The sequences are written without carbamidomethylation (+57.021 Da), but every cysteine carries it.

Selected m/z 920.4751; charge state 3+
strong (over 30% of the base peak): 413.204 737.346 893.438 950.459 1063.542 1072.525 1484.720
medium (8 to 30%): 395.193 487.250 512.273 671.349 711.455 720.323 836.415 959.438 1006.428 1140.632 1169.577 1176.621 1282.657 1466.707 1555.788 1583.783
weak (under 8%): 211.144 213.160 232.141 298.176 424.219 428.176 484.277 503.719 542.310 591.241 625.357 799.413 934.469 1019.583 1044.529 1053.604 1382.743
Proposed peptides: {"KGWGLEQCLPLSDVIIGGVPSENYK": "99%"}
Chemical formula: C124H195N31O38S | Intensity explained: 87% | Protein's organism: Verticillium dahliae
Fragment assignments:
- y6, 737.346
- b9, 1072.525
- y9, 950.459
- b13, 1484.720
- internal PLSD, 413.204
- y10, 1063.542
- y8, 893.438
- b14, 1583.783
- y11, 1176.621
- b11, 1282.657
- b13-H2O, 1466.707
- y6-NH3, 720.323
- internal PLSDV, 512.273
- b8, 959.438
- y7, 836.415
- a14, 1555.788
- b10, 1169.577
- b6, 671.349
- y3, 424.219
- internal PSEN, 428.176
- internal LP, 211.144
- internal PLSDVI, 625.357
- a9, 1044.529
- internal PSENY, 591.241
- internal VI, 213.160
- b7, 799.413
- internal PLS, 298.176
- b5, 542.310

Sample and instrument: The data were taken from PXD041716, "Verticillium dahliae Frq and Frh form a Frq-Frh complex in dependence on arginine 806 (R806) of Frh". The biological source of the sample is Verticillium dahliae JR2. Conditions of this sample: strain: JR2; material: mycelium; medium: simulated xylem medium; time: 2 days; extract: GFP pull-down eluate. The digestion used trypsin. Source instrument: Q Exactive HF. Charge deconvolution was applied to those fragments whose charge was readable.